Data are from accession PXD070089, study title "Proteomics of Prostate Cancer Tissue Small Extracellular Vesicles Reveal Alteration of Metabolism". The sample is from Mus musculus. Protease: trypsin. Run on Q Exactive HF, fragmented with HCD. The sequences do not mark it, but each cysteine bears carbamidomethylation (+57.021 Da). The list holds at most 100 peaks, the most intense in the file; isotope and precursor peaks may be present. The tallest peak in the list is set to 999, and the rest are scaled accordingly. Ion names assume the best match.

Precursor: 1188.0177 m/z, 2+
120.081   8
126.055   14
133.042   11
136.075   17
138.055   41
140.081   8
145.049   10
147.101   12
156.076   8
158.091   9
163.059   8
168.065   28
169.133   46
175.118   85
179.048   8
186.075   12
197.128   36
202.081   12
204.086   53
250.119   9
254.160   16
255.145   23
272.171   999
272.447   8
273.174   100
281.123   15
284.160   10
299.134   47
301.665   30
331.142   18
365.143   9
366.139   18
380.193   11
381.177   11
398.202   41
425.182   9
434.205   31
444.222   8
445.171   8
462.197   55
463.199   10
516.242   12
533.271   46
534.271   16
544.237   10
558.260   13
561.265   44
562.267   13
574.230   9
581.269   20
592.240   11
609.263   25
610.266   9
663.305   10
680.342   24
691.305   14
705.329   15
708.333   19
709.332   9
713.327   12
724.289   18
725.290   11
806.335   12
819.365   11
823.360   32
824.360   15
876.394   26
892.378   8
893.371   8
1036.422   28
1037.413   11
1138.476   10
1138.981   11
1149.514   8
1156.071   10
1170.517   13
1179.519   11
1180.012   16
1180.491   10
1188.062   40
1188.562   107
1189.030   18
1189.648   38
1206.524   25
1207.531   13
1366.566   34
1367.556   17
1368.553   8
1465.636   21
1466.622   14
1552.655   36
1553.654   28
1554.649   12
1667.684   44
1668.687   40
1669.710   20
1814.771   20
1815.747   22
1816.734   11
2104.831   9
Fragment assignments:
y1	175.118
y2	272.171
y4	444.222
y5	558.260
y6	705.329
y7	819.365
y8	876.394
y9	1036.422
y10	1149.514
y11	1206.524
y12	1366.566
y13	1465.636
y14	1552.655
y15	1667.684
y20++	1138.476
b2	197.128
b3	284.160
b4	398.202
b5	561.265
b6	708.333
b7	823.360
y1-NH3	158.091
y2-H2O	254.160
y2-NH3	255.145
b4-H2O	380.193
b4-NH3	381.177
b5-NH3	544.237
b6-NH3	691.305
b7-NH3	806.335
b8-H2O	892.378
b8-NH3	893.371
a2	169.133
a5	533.271
a6	680.342
int SN	202.081
int PSN-H2O	281.123
int PSN	299.134
int CGL	331.142
int SNY	365.143
int NYF	425.182
int PSNY	462.197
int PSNYF	609.263
int PSNYFN[+0.9840]	724.289
immonium F	120.081
immonium C(cam)	133.042
immonium Y	136.075
y2 13C	273.174
int PSNY 13C	463.199
a5 13C	534.271
b5 13C	562.267
int PSNYF 13C	610.266
b6 13C	709.332
int PSNYFN[+0.9840] 13C	725.290
b7 13C	824.360
y20++ 13C	1138.981
y11 13C	1207.531
y14 13C	1553.654
y14 13C2	1554.649
y15 13C	1668.687
Assignment: VPSNYFN[+0.9840]SVCGLCGNFNGDPR
How sure: 0.99
Mods: deamidation on N7
Molecular formula: C101H147N29O34S2
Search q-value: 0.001
Taxon: Mus musculus
Measured neutral mass: 2374.021 Da
Stretches of unproven order: G18-D19